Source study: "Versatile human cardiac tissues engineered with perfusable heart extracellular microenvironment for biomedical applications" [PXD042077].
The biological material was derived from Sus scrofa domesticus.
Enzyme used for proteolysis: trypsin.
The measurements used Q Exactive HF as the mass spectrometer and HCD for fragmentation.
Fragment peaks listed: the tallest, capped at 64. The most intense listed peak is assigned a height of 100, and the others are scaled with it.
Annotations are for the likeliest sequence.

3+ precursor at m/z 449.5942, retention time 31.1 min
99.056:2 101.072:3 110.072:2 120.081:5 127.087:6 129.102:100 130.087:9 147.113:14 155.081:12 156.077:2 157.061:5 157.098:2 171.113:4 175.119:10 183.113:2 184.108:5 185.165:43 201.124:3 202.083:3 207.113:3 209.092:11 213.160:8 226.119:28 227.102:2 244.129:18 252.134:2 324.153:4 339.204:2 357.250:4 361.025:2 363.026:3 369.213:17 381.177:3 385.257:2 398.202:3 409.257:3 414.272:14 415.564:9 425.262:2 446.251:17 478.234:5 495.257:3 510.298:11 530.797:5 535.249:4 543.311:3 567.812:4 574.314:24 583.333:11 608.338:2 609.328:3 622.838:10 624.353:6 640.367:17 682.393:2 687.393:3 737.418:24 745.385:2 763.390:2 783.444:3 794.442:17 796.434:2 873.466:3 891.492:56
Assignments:
y1 147.113
y3 357.250
y4 414.272
y5 543.311
y6 640.367
y7 737.418
y7++ 369.213
y8 794.442
y9 891.492
y9++ 446.251
y10++ 510.298
y11++ 567.812
y12++ 624.353
b2 213.160
y1-H2O 129.102
y1-NH3 130.087
a2 185.165
int PG-CO 127.087
int PG 155.081
int PE-H2O 209.092
int PE 227.102
int DK 244.129
int PGP 252.134
int PPE 324.153
int GPPE 381.177
int DKPG 398.202
int PGPPEG 535.249
Assignment: VLDKPGPPEGPLK
Probability: 0.99
PTMs: none; Molecular formula: C62H103N15O18; Error: +0.2 ppm; Explained intensity: 70%; Backbone bonds with an ion: 11 of 12; Residues whose order the peaks leave open: P11-L12